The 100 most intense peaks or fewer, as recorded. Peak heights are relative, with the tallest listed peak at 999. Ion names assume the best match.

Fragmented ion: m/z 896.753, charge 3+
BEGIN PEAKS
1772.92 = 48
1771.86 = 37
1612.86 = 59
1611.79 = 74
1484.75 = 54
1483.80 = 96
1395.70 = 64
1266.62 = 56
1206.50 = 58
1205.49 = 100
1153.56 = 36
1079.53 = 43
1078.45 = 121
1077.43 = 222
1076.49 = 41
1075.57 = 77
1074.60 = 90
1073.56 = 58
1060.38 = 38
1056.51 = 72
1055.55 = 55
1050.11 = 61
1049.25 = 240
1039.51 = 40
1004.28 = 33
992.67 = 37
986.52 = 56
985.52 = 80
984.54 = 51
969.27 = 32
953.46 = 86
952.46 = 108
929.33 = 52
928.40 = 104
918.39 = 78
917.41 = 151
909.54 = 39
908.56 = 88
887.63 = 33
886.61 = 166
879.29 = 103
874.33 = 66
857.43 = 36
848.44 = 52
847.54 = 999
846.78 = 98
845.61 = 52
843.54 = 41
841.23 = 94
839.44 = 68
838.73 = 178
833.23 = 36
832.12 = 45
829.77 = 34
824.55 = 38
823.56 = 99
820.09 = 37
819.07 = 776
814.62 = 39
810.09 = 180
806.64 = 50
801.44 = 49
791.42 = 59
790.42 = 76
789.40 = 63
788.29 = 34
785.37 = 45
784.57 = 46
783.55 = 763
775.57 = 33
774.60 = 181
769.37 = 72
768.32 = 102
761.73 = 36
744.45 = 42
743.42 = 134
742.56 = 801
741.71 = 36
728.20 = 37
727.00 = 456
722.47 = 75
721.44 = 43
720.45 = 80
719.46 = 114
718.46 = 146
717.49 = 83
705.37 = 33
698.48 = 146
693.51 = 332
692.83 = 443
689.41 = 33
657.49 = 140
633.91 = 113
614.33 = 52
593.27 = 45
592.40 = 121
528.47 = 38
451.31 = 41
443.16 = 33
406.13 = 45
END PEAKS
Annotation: 406.13 -> y4 | 592.40 -> y6 | 593.27 -> y6 iso1 | 657.49 -> b8++ | 692.83 -> b9++ | 722.47 -> b4 | 742.56 -> b10++ | 806.64 -> b11++ | 886.61 -> b12++ | 908.56 -> b5 | 909.54 -> b5 iso1 | 917.41 -> y9 | 918.39 -> y9 iso1 | 992.67 -> b14++ | 1049.25 -> b15++ | 1055.55 -> b6 | 1077.43 -> y10 | 1078.45 -> y10 iso1 | 1205.49 -> y11 | 1206.50 -> y11 iso1 | 1483.80 -> b10 | 1484.75 -> b10 iso1 | 1611.79 -> b11 | 1612.86 -> b11 iso1 | 1771.86 -> b12 | 1772.92 -> b12 iso1
Best hit: [TMTpro]-QFAAWFEEAVQC[Carbamidomethyl]PDIGEANAM
P(correct): 0.90
Molecular formula: C113[13C]7H175N27[15N]2O37S2; Share of listed intensity explained: 30%; Cleavages seen: 11 of 20; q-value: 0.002; Source protein: Pyridoxine-5'-phosphate oxidase (PNPO, Q9NVS9); Location: 61-81; Protein's organism: Homo sapiens; Specificity: one end was not made by the enzyme

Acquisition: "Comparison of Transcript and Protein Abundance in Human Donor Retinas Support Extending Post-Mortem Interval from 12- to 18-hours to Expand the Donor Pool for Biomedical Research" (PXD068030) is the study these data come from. Taxon: Homo sapiens. The sample: material: retina (macular punch inferior to fovea); mixed in multiplex: post-mortem interval 12 h and 18 h, 7 donors; fraction: high pH fraction 27% acetonitrile. The protease here was trypsin. The instrument was Orbitrap Eclipse, and the fragmentation method was CID. MS2 resolution: low (0.5 m/z tolerance).